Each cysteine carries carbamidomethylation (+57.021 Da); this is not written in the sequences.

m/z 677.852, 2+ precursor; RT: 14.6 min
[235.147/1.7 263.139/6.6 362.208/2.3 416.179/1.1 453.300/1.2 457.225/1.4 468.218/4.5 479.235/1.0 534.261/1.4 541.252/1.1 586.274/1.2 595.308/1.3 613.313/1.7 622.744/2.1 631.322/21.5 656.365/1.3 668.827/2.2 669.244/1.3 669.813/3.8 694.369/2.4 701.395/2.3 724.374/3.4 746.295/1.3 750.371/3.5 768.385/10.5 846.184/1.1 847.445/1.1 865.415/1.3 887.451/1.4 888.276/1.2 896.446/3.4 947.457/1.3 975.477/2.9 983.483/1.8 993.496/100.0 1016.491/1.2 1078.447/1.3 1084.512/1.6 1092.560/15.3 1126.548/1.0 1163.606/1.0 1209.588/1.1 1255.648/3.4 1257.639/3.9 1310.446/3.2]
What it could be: {"VYVPQHPSGWGK": "high, 99%"}
Formula: C64H91N17O16
Bond coverage: 6 of 11
From protein: Serine protease (AM587_10002410, W2H5E9)
Location: 309-320
Protein's organism: Phytophthora nicotianae
Assigned peaks: 235.147 (a2), 263.139 (b2), 362.208 (b3), 534.261 (y5), 613.313 (y6-H2O), 631.322 (y6), 724.374 (b6), 750.371 (y7-H2O), 768.385 (y7), 896.446 (y8), 947.457 (b9-H2O), 975.477 (y9-H2O), 993.496 (y9), 1092.560 (y10)

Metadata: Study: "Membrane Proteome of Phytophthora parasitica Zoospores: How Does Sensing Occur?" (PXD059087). Species sampled: Phytophthora nicotianae. The study asks which membrane proteins of Phytophthora parasitica zoospores could mediate environmental sensing, and whether they are polarized between flagella and cell body. Flagella and cell bodies were separated by vortexing, enriched for membrane proteins, gel-fractionated into bands and analysed by label-free LC-MS/MS in four biological replicates per fraction. Sample conditions: material: zoospore flagella membrane fraction; time: zoospore stage; medium: V8 liquid medium, then 2% water agar for 7 days, zoospores released in water; extract: membrane-enriched (Mem-PER), SDS-PAGE gel band in-gel tryptic digest. Proteolysis was carried out with trypsin. Measured on timsTOF Pro.